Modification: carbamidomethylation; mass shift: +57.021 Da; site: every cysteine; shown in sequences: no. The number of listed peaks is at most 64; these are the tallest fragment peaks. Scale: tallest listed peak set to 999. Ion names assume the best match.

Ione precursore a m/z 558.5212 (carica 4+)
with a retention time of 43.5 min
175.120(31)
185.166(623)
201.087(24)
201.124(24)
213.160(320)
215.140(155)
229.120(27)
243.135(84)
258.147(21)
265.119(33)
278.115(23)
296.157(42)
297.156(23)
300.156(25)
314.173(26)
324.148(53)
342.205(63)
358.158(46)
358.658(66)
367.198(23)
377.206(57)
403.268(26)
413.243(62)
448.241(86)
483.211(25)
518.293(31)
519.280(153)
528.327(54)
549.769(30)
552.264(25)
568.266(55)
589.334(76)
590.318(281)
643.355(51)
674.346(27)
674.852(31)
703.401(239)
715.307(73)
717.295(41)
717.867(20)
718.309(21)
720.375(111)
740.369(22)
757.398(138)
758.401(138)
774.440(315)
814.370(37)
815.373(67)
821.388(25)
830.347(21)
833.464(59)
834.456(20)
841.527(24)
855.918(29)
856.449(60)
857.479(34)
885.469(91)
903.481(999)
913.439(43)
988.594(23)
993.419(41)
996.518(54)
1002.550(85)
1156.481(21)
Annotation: 215.14 [a2] | 720.38 [y6] | 243.14 [b2] | 589.33 [y5] | 833.46 [y7] | 996.52 [y8] | 913.44 [y15²⁺] | 674.85 [y11²⁺ isotope] | 518.29 [y4] | 674.35 [y11²⁺] | 403.27 [y3] | 258.15 [y2-NH3] | 717.87 [y12²⁺]
Possible sequences: {"LEYNYNSHN[Deamidated]VYIMADKQK": "65%", "LEYN[Deamidated]YNSHNVYIMADKQK": "15%"}
Neutral mass: 2230.056 Da

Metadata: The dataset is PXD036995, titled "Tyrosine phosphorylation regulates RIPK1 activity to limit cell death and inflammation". The sample material stems from Homo sapiens. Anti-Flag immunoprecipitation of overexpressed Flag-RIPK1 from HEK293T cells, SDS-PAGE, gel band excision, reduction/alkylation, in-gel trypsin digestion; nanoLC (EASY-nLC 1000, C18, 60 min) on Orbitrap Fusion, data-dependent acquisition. Sample details: strain: HEK293T; material: cells; genotype: overexpression of Flag-tagged human RIPK1; treatment: anti-Flag pull-down of Flag-RIPK1; extract: anti-Flag immunoprecipitate, in-gel tryptic digest. The proteins were cleaved with trypsin. Instrument: Orbitrap Fusion; fragmentation: HCD.